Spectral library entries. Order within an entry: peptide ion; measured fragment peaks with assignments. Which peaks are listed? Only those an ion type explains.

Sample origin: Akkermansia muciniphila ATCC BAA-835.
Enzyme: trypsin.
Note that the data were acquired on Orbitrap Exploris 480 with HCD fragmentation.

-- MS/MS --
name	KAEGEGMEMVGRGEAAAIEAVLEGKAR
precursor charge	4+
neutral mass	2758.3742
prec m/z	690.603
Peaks
102.055 [174] <imm E>
104.053 [41] <imm M>
175.119 [60] <y1>
200.139 [45] <b2>
201.088 [41] <int(AE)>
243.134 [75] <int(IE)>
246.155 [30] <y2>
271.657 [41] <y5-18^2>
314.171 [37] <int(AIE)>
329.182 [38] <b3>
337.203 [130] <y6^2>
374.252 [36] <y3>
386.738 [89] <y7^2>
422.257 [99] <y8^2>
431.273 [368] <y4>
486.777 [77] <y9^2>
515.243 [34] <b5>
543.316 [52] <y10^2>
558.922 [43] <b17^3>
560.315 [563] <y5>
673.400 [756] <y6>
749.046 [36] <y22^3>
766.845 [115] <b15^2>
772.470 [290] <y7>
802.365 [326] <b16^2>
811.081 [36] <y24^3>
811.410 [61] <y24^3 13C>
829.371 [71] <b17-17^2>
837.883 [1000] <b17^2>
843.507 [314] <y8>
854.096 [61] <y25^3>
877.768 [50] <y26^3>
894.428 [420] <b18^2>
950.440 [34] <b19-17^2>
954.534 [32] <y9-18>
958.949 [320] <b19^2>
972.548 [232] <y9>
985.463 [39] <b20-18^2>
994.465 [430] <b20^2>
1044.005 [121] <b21^2>
1085.623 [35] <y10>
1123.068 [30] <y22^2>
Match probability: 0.99

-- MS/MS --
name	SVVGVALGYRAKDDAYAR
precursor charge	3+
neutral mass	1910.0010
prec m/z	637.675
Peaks
159.113 [689] <a2>
169.098 [74] <b2-18>
175.118 [91] <y1>
187.108 [433] <b2>
268.166 [70] <b3-18>
286.175 [48] <b3>
343.198 [65] <b4>
480.258 [134] <y4>
575.641 [75] <y16^3>
575.975 [149] <y16^3 13C>
576.308 [206] <y16^3 13C2>
595.277 [111] <y5>
643.313 [184] <y11^2>
683.401 [56] <b8>
699.858 [206] <y12^2>
735.379 [552] <y13^2>
742.901 [64] <b15-18^2>
784.916 [173] <y14^2>
804.911 [52] <y15-17^2>
813.424 [981] <y15^2>
854.448 [78] <y16-17^2>
862.962 [1000] <y16^2>
Match probability: 0.99

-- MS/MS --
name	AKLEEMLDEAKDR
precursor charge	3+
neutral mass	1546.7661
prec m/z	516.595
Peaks
104.053 [253] <imm M>
175.119 [823] <y1>
200.140 [424] <b2>
300.658 [239] <y5-18^2>
489.284 [394] <y4>
492.916 [243] <y12^3>
553.760 [254] <y9^2>
609.276 [231] <y10-18^2>
674.827 [786] <y11^2>
733.347 [1000] <y6>
846.433 [539] <y7>
977.475 [318] <y8>
1106.514 [328] <y9>
Match probability: 0.99

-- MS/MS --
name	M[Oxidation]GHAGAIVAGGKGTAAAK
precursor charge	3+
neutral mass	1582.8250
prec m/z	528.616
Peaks
110.071 [312] <imm H>
129.102 [1000] <y1-18>
130.086 [264] <y1-17>
147.113 [466] <y1>
185.165 [109] <int(IV-28)>
186.124 [132] <int(GK)>
200.138 [72] <y2-18>
213.159 [62] <int(IV)>
218.150 [180] <y2>
278.124 [74] <b3-64>
289.187 [70] <y3>
342.123 [166] <b3>
377.188 [64] <b8^2>
380.719 [250] <y9^2>
413.160 [72] <b4>
416.239 [359] <y10^2>
460.597 [352] <y16^3>
465.767 [143] <y11^2>
477.218 [78] <b6-64>
507.283 [369] <precursor-64^3>
518.294 [303] <y6>
541.219 [439] <b6>
586.345 [168] <y14^2>
590.307 [160] <b7-64>
621.863 [226] <y15^2>
626.309 [128] <a7>
654.303 [844] <b7>
753.372 [336] <b8>
760.432 [632] <y9>
824.402 [94] <b9>
831.469 [602] <y10>
930.539 [179] <y11>
Match probability: 0.98

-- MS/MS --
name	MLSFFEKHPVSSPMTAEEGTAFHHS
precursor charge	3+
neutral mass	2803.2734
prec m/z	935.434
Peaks
104.053 [202] <imm M>
110.071 [362] <imm H>
120.081 [77] <imm F>
217.137 [1000] <a2>
225.098 [97] <y2-18>
243.109 [362] <y2>
245.132 [414] <b2>
314.154 [134] <b3-18>
332.164 [206] <b3>
380.168 [282] <y3>
461.222 [99] <b4-18>
527.237 [136] <y4>
598.276 [152] <y5>
608.812 [174] <b10^2>
686.840 [122] <b12-18^2>
695.846 [94] <b12^2>
698.802 [88] <y13-18^2>
699.315 [151] <y6>
707.807 [243] <y13^2>
738.336 [91] <y7-18>
756.343 [448] <y7>
809.889 [83] <b14^2>
851.411 [96] <b15-18^2>
867.374 [102] <y8-18>
885.386 [331] <y8>
892.904 [135] <y17^2>
929.436 [145] <precursor-18^3>
952.431 [79] <y18-18^2>
960.455 [82] <b17^2>
961.439 [125] <y18^2>
996.418 [99] <y9-18>
1002.487 [504] <b8-18>
1014.429 [331] <y9>
1020.495 [102] <b8>
1025.481 [126] <y19^2>
1085.465 [332] <y10>
1163.540 [133] <y21^2>
1186.514 [324] <y11>
1216.613 [95] <b10>
1237.063 [80] <y22^2>
1280.586 [273] <y23^2>
1317.548 [88] <y12>
1372.672 [72] <b12-18>
1390.686 [136] <b12>
1414.609 [243] <y13>
1588.679 [135] <y15>
1784.805 [75] <y17>
Match probability: 0.99

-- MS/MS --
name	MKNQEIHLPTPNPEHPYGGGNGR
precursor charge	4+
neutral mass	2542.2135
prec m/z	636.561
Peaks
104.053 [192] <imm M>
110.071 [885] <imm H>
171.113 [111] <int(PT-28)>
199.108 [135] <int(PT)>
212.103 [149] <int(PN)>
260.143 [118] <b2>
389.186 [280] <y8^2>
441.219 [525] <b7^2>
451.211 [99] <y13^3>
457.716 [88] <y9^2>
497.760 [115] <b8^2>
517.246 [323] <y6>
570.762 [356] <y11^2>
575.256 [114] <int(PNPEH)>
676.311 [1000] <y13^2>
680.312 [153] <y7>
702.360 [92] <b12^2>
726.835 [155] <y14^2>
727.342 [171] <b6-17>
744.371 [165] <b6>
762.034 [174] <y21^3>
766.359 [89] <y15-18^2>
766.858 [132] <y15-18^2 13C>
775.362 [669] <y15^2>
777.365 [923] <y8>
804.737 [84] <y22^3>
831.906 [122] <y16^2>
881.433 [220] <b7>
914.427 [189] <y9>
994.512 [138] <b8>
1140.524 [195] <y11>
Match probability: 0.99